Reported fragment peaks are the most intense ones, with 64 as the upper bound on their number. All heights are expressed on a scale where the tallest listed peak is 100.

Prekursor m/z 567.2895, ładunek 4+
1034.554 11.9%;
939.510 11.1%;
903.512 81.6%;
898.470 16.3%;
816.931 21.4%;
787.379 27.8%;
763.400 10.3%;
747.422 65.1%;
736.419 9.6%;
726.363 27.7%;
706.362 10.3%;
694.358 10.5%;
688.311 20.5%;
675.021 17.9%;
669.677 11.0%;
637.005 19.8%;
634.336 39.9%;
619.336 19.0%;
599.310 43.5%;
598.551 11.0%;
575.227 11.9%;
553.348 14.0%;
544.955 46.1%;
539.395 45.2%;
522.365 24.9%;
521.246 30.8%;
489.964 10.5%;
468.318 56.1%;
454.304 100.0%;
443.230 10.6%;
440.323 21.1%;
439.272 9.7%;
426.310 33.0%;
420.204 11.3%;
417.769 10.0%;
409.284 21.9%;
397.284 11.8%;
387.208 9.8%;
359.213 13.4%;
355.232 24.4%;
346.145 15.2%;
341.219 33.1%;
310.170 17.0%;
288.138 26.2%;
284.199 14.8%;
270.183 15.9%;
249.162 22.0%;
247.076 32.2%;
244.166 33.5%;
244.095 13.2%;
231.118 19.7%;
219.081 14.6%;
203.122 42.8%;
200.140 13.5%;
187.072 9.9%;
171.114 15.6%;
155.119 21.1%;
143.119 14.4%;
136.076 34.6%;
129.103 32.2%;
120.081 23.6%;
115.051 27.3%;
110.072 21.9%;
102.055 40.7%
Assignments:
ion	m/z
y2+	244.166
y5+	619.336
y5++	310.170
y13++	816.931
y13+++	544.955
y14++	898.470
y14+++	599.310
y15+++	637.005
y16+++	675.021
b2+	115.051
b3+	244.095
y1-H2O+	129.103
immonium E	102.055
immonium H	110.072
immonium F	120.081
immonium Y	136.076
Putative peptide: GGENIYPREIEEFLHTHPK
Estimated confidence: 0.90
Mods: none | Chemical formula: C102H152N28O31 | Error: +4.9 ppm | Share of listed intensity explained: 27% | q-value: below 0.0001 | Observed mass: 2265.129 Da | Order not fixed by the main ion series: P7-L14, H15-H17, P18-K19

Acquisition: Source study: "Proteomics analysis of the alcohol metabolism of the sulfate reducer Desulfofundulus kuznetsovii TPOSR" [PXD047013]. Sample: Desulfofundulus sp. TPOSR. Sample details: strain: TPOSR (DSM 110707); genome: GCF_011393055.1; material: cells; treatment: lactate (20 mM) as electron donor; time: mid-exponential phase. Peptides were generated by digestion with trypsin. These are HCD spectra acquired on Orbitrap Exploris 480.